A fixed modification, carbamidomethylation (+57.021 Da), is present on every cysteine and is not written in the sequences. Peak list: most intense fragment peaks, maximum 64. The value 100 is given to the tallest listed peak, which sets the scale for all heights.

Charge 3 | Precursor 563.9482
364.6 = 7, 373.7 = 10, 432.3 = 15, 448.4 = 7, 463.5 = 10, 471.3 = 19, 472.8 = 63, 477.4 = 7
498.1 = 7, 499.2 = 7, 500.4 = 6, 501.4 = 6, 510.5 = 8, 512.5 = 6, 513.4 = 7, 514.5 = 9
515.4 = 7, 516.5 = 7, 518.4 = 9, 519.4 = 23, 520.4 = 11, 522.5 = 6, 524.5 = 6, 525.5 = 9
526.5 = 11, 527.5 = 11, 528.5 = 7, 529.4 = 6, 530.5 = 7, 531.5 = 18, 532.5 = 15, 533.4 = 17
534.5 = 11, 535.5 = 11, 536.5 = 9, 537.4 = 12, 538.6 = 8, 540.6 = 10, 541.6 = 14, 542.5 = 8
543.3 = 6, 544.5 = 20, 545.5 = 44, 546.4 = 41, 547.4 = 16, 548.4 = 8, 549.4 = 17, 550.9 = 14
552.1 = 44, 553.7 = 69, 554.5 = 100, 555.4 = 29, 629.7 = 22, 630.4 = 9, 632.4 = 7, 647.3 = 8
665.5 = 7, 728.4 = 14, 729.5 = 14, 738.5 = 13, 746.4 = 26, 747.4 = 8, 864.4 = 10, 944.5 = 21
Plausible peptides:
1. TISGSNSVPSTQVADAR - 0.90
PTMs: none | Calculated mass: 1688.8329 Da | Mass error: -6.0 ppm | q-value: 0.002 | Neutral mass: 1688.823 Da
Matched peaks: {"472.8": "y9++", "746.4": "b8", "944.5": "y9", "531.5": "y5", "432.3": "y4", "738.5": "y15++", "373.7": "b8++", "647.3": "b7", "747.4": "b8 isotope", "516.5": "b11++", "665.5": "b14++", "522.5": "y10++"}

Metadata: The enzyme used for digestion was trypsin. The experiment used LTQ Orbitrap Velos as its mass spectrometer. MS2 resolution: low (0.5 m/z tolerance).